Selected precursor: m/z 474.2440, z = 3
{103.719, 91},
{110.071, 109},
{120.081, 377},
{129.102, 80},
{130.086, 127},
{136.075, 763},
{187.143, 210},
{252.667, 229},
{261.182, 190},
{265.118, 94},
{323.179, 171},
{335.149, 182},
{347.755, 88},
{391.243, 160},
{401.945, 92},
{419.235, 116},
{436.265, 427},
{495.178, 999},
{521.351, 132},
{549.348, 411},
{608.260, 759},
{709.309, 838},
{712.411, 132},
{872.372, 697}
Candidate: KGHLLYTLC[Carbamidomethyl]C[Carbamidomethyl]R - low; else KGHLIYTLC[Carbamidomethyl]C[Carbamidomethyl]R - low
Measured neutral mass: 1419.710 Da
Explained peaks, taking the likeliest candidate:
- y3+, 495.178
- y5+, 709.309
- imm(Y), 136.075
- y4+, 608.260
- y6+, 872.372
- b4+, 436.265
- b5+, 549.348
- y2+, 335.149
- b3+, 323.179
- a5+, 521.351
- b6+, 712.411
- b4-NH3+, 419.235
- imm(H), 110.071
- int(YT), 265.118

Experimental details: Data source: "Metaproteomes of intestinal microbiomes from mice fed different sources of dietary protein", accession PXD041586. Recorded for this sample: strain: C57BL/6J; material: feces; treatment: 20% casein protein diet. Digestion enzyme: trypsin. Precursors were fragmented using HCD; instrument: Q Exactive HF.